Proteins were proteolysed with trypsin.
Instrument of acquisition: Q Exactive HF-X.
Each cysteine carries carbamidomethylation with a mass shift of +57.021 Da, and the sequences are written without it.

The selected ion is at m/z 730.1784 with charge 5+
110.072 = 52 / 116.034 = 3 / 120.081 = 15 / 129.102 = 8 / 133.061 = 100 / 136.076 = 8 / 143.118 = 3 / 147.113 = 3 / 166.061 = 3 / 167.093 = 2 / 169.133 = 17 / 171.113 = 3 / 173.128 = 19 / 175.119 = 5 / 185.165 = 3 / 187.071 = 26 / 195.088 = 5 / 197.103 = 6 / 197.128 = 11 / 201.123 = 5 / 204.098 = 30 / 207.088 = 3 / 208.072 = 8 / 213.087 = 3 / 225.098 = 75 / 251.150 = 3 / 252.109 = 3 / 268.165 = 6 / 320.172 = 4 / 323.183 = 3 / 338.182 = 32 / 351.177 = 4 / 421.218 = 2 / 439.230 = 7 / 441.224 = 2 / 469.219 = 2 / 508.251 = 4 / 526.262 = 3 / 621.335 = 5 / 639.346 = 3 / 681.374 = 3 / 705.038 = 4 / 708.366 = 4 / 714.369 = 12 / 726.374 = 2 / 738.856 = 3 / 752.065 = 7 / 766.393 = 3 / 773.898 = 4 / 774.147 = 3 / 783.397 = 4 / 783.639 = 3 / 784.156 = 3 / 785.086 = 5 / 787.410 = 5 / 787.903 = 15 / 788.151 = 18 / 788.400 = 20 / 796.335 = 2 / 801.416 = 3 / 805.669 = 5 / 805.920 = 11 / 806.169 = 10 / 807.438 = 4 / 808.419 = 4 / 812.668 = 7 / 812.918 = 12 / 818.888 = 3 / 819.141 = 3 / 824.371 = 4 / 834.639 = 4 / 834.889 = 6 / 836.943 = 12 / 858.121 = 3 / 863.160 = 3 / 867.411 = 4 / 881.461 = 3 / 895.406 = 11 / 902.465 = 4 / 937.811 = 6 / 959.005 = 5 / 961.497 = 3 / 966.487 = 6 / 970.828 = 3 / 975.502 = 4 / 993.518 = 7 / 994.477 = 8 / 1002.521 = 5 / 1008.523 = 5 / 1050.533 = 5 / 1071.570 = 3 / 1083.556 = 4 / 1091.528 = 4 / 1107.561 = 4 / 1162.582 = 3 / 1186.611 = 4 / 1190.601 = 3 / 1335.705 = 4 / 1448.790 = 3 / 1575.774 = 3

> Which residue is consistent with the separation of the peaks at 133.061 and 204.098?
Observed difference: 71.037. Matching residue: alanine (A). Residue mass: 71.037.

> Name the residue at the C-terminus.
Asparagine (N)

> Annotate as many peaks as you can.
  110.072 H immonium
  116.034 y1-NH3
  120.081 F immonium
  133.061 y1
  136.076 Y immonium
  143.118 int VA-CO
  167.093 int HG-CO
  169.133 int VP-CO
  171.113 int VA
  173.128 int SI-CO
  187.071 y2-NH3
  195.088 int HG
  197.103 a2
  197.128 int VP
  201.123 int SI
  204.098 y2
  207.088 b2-H2O
  225.098 b2
  251.150 int HL
  252.109 int HGG
  268.165 int PVA
  338.182 b3
  351.177 int HGGV
  421.218 b4-H2O
  439.230 b4
  469.219 int PSFH
  508.251 b5-H2O
  526.262 b5
  621.335 b6-H2O
  639.346 b6
  681.374 int PSFHLV
  708.366 b7-H2O
  714.369 b19^3
  726.374 b7
  752.065 b20^3
  785.086 b21^3
  787.410 b14^2
  807.438 b8-H2O
  836.943 b15^2
  993.518 b18-H2O^2
  1002.521 b18^2
  1186.611 b11

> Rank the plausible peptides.
* SHLTSISVFVDHHLVPSFHLVAFYYHGGVPVAN | 0.99